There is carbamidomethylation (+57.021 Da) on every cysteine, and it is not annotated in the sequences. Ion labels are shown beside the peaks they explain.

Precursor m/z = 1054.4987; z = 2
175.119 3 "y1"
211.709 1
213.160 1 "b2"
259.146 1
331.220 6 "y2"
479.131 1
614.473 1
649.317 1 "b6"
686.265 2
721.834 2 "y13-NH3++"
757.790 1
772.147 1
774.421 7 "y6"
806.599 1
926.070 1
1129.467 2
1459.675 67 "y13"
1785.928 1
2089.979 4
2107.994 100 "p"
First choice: VLFSSDPSEEGADLSQDRR
Conf.: 0.90
Error: +0.5 ppm | Explained intensity: 91% | Cleavages seen: 5 of 18 | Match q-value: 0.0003 | Stretches of unproven order: V1-L2, F3-D6, P7-D13, L14-D17

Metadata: The sample was sourced from Nitrososphaera viennensis EN76. Membrane fractions were isolated by ultracentrifugation, solubilised with DDM and separated by 3-12% BN-PAGE or 15% SDS-Tricine-PAGE. Gel bands were reduced, alkylated and digested with trypsin, chymotrypsin or GluC, then desalted on C18 StageTips. Analysis by nanoLC-MS/MS on a Q Exactive HF-X with HCD. Digestion protease: trypsin. Processing: isotope clusters collapsed and converted to charge 1; other peaks left as measured.